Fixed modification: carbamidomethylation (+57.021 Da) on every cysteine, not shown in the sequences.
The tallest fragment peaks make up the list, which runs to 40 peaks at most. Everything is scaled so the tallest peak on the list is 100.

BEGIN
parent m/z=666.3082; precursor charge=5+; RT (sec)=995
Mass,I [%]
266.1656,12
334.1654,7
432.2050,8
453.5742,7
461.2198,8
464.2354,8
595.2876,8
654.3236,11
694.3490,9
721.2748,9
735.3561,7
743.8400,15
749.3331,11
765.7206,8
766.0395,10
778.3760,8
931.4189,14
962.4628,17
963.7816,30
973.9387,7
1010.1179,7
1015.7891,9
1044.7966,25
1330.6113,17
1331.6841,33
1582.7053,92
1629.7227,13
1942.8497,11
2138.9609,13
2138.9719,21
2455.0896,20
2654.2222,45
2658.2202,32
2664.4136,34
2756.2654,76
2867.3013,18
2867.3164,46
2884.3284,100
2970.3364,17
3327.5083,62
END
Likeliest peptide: PVSCQTTVCRPVTCVPHCTRPICEPCR (confidence 90%)
Modifications: only the fixed ones
Chemical formula: C134H223N45O42S6
Calculated mass: 3326.5022 Da
Mass error: +0.7 ppm
Explained intensity: 50%
Cleavages seen: 9 of 26
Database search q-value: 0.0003
Observed mass: 3326.505 Da
Peak labels: {"y23": 2884.3284, "y12": 1582.7053, "y22": 2756.2654, "p": 3327.5083, "y17": 2138.9719, "y19": 2455.0896, "y23-NH3": 2867.3013, "y7": 931.4189, "b14-NH3": 1629.7227, "y15": 1942.8497, "int. PVTCVP": 654.3236, "y5": 721.2748, "y3": 432.2050}

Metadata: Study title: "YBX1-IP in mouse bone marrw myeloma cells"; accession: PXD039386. Sample from Mus musculus. Digest: trypsin. Instrument: Q Exactive HF; fragmentation: CID.